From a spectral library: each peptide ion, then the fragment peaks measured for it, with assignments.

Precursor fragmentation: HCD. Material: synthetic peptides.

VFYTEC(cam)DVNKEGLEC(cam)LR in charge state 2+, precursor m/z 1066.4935
(136.076;10.3) = immonium Y
(175.120;17.4) = y1
(219.149;19.9) = a2
(247.144;39.3) = b2
(288.203;7.2) = y2
(410.207;17.0) = b3
(448.234;26.9) = y3
(493.243;7.7) = b4-H2O
(511.254;13.7) = b4
(577.276;21.4) = y4
(622.289;10.7) = b5-H2O
(640.296;11.3) = b5
(690.363;7.6) = y5
(746.847;28.8) = y12(2+)
(747.379;77.9) = y6
(811.371;17.7) = y13(2+)
(861.892;56.6) = y14(2+)
(876.425;53.7) = y7
(915.353;23.3) = b7
(934.417;8.2) = y15-H2O(2+)
(943.426;86.9) = y15(2+)
(1004.518;28.7) = y8
(1014.424;14.3) = b8
(1016.961;34.3) = y16(2+)
(1020.990;9.4)
(1021.490;15.3)
(1045.481;8.6)
(1049.461;11.0)
(1057.488;49.8) = precursor-H2O(2+)
(1057.986;100.0) = precursor-NH3(2+)
(1118.561;53.7) = y9
(1128.478;7.0) = b9
(1217.630;32.7) = y10
(1332.654;28.9) = y11
(1385.618;19.0) = b11
(1386.601;12.7)
(1492.694;32.9) = y12
(1621.736;19.4) = y13
(1722.777;13.5) = y14
(1723.805;10.7)
Confidence in the match: secure

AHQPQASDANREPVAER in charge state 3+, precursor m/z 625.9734
(110.071;8.7) = immonium H
(136.087;5.1)
(155.093;3.2)
(166.061;8.9)
(175.119;19.7) = y1
(181.109;13.3) = a2
(191.094;5.0) = b2-H2O
(192.077;16.6)
(198.124;2.6) = QP-CO internal
(208.107;3.9)
(209.103;87.4) = b2
(226.117;7.2) = QP internal
(249.098;2.7)
(266.125;7.2) = HQ internal
(294.120;3.4)
(297.156;2.8) = PQA internal
(302.125;5.1)
(319.151;8.4) = b3-H2O
(320.133;6.2) = b3-NH3
(337.161;33.6) = b3
(375.199;2.6) = y3
(521.276;28.3) = y9(2+)
(550.605;5.5)
(571.321;17.8) = y5
(590.616;4.8)
(622.305;3.8) = y11(2+)
(657.824;6.2) = y12(2+)
(700.362;4.1) = y6
(713.342;4.6) = y13-NH3(2+)
(721.854;5.9) = y13(2+)
(761.375;5.0) = y14-H2O(2+)
(761.870;10.0) = y14-NH3(2+)
(770.379;100.0) = y14(2+)
(816.891;4.3)
(825.406;7.3) = y15-H2O(2+)
(825.899;23.3) = y15-NH3(2+)
(834.409;13.8) = y15(2+)
(969.439;2.9)
(1297.612;3.3) = y12-NH3
(1365.639;3.4)
Confidence in the match: secure

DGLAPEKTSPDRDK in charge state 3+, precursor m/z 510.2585
(129.102;7.7) = y1-H2O
(145.061;3.4) = a2
(147.113;2.9) = y1
(171.113;2.8) = GL internal
(173.056;6.9) = b2
(199.107;3.8) = PE-CO internal
(227.103;7.7) = PE internal
(240.134;6.6)
(258.145;13.7) = a3
(268.130;3.4) = b3-H2O
(286.139;35.7) = b3
(298.139;2.9) = APE internal
(315.664;4.8) = y5(2+)
(355.197;6.4) = PEK internal
(357.177;5.0) = b4
(391.535;8.9)
(415.213;3.7) = y11(3+)
(418.241;4.4) = y3
(473.751;10.0) = y8(2+)
(513.744;3.8)
(522.752;5.9)
(529.268;2.8) = y9-H2O(2+)
(538.274;5.8) = y9(2+)
(543.271;3.6)
(549.264;3.0)
(558.270;7.0)
(577.794;10.0) = y10-H2O(2+)
(586.799;100.0) = y10(2+)
(613.311;9.6) = y11-H2O(2+)
(622.317;76.2) = y11(2+)
(630.320;18.9) = y5
(678.860;5.7) = y12(2+)
(707.368;3.2) = y13(2+)
(714.344;3.6)
(717.351;11.6) = y6
(800.388;2.9) = y7-H2O
(818.399;17.7) = y7
(946.495;7.6) = y8
(947.486;3.2)
(1075.540;4.7) = y9
Confidence in the match: secure

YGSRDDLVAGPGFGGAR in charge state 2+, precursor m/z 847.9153
(175.119;35.2) = y1
(185.165;37.5) = LV-CO internal
(213.160;72.1) = LV internal
(227.101;13.6)
(272.172;11.8)
(312.229;12.7)
(344.144;22.5) = DDL internal
(456.233;13.8)
(456.734;18.3)
(464.225;15.9) = b4
(482.237;20.8)
(511.298;18.8)
(579.253;38.1) = b5
(661.341;26.9) = y7
(677.253;13.9) = b6-NH3
(694.278;100.0) = b6
(701.335;17.8) = y8-NH3
(718.363;50.6) = y8
(789.401;75.5) = y9
(807.364;14.7) = b7
(823.905;12.7)
(826.904;16.9)
(830.399;21.9)
(838.912;84.3) = precursor-H2O(2+)
(839.409;96.7) = precursor-NH3(2+)
(888.468;40.4) = y10
(906.432;28.0) = b8
(910.454;27.7)
(911.458;45.8)
(912.460;53.8)
(977.469;30.1) = b9
(1001.553;92.8) = y11
(1034.492;26.0) = b10
(1116.582;31.9) = y12
(1136.556;18.5)
(1137.557;54.1)
(1138.555;93.1)
(1231.603;22.8) = y13
(1253.582;19.8)
(1382.637;12.7)
Confidence in the match: secure

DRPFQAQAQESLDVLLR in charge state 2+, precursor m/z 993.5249
(175.119;16.7) = y1
(255.109;8.2) = b2-NH3
(271.177;2.5) = y2-NH3
(272.135;8.2) = b2
(288.202;1.9) = y2
(384.260;2.1) = y3-NH3
(401.288;1.9) = y3
(500.355;38.1) = y4
(743.848;5.6) = b13(2+)
(793.390;2.3) = b14(2+)
(815.499;5.8) = y7
(849.929;2.0) = b15(2+)
(857.958;5.4) = y15(2+)
(927.497;2.5)
(936.011;78.4) = y16(2+)
(936.511;100.0) = y16(2+)+i
(957.502;2.2)
(962.470;3.0)
(963.487;3.5)
(965.027;2.6)
(965.990;2.4)
(971.521;2.7)
(972.498;2.2)
(973.014;4.3)
(975.432;1.9)
(976.499;2.1)
(984.521;12.3) = precursor-H2O(2+)
(985.016;40.0) = precursor-NH3(2+)
(1002.296;2.6)
(1002.797;3.6)
(1143.637;3.1) = y10
(1171.554;6.8) = b10
(1271.690;2.2) = y11
(1486.693;21.9) = b13
(1585.748;2.3) = b14
(1586.773;2.0)
(1714.906;5.9) = y15
(1715.936;5.2)
(1811.913;4.5) = b16
(1813.905;2.1)
Confidence in the match: secure